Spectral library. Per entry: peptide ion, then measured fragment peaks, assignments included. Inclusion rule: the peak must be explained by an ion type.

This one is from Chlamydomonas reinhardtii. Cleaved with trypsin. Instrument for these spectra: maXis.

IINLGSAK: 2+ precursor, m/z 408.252
147.113 19 = y1
199.180 45 = a2
305.184 25 = y3
344.197 30 = y4-H2O
362.204 53 = y4
372.190 24 = internal NLGS
475.287 23 = y5
589.327 100 = y6
Probability correct: 98%

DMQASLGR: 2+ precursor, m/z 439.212
175.118 45 = y1
215.113 17 = y2-NH3
219.079 44 = a2
232.136 13 = y2
307.173 38 = y6-H2O 2+
432.253 61 = y4
485.282 13 = y5-H2O
503.291 100 = y5
614.326 28 = y6-NH3
631.350 80 = y6
Probability correct: 99%